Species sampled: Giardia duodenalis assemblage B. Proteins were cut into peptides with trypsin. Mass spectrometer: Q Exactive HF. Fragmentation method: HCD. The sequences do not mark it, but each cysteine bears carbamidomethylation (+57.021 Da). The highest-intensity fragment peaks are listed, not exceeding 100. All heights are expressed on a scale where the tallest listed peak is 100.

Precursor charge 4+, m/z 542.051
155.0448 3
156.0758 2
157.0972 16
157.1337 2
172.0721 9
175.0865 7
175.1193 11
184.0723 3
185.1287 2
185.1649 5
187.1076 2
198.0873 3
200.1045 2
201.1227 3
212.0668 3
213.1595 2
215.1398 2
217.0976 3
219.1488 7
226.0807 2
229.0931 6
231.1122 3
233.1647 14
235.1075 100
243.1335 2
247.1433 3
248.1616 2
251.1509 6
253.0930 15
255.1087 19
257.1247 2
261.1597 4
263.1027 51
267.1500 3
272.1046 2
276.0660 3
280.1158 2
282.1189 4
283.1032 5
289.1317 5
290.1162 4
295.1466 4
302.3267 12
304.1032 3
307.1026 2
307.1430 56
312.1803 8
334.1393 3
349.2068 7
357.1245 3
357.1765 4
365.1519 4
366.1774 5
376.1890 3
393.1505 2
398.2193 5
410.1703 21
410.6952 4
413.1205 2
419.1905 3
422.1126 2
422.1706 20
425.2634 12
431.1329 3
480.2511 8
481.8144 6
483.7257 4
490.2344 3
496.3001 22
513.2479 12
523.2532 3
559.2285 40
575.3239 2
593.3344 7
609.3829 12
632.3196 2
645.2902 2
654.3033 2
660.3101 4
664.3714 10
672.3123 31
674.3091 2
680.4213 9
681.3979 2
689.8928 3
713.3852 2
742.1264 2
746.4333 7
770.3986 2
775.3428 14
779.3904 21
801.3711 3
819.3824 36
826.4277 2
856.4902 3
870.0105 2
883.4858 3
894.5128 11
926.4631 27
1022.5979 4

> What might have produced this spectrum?
#1 GNGAQFVIENLKDVALALHR (0.99)

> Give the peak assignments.
155.0448 is b2-NH3; 172.0721 is b2; 175.1193 is y1; 212.0668 is b3-NH3; 229.0931 is b3; 282.1189 is b4-H2O; 283.1032 is b4-NH3; 312.1803 is y2; 425.2634 is y3; 496.3001 is y4; 609.3829 is y5; 664.3714 is b19^3; 680.4213 is y6; 689.8928 is y12^2; 746.4333 is y13^2; 894.5128 is y8

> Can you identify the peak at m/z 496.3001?
Peak m/z 496.3001 -> y4: the last 4 residues (ALHR), charge 1+.

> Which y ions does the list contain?
y1, y2, y3, y4, y5, y6, y8, y12 and y13.

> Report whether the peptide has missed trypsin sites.
The peptide has 1, after K12.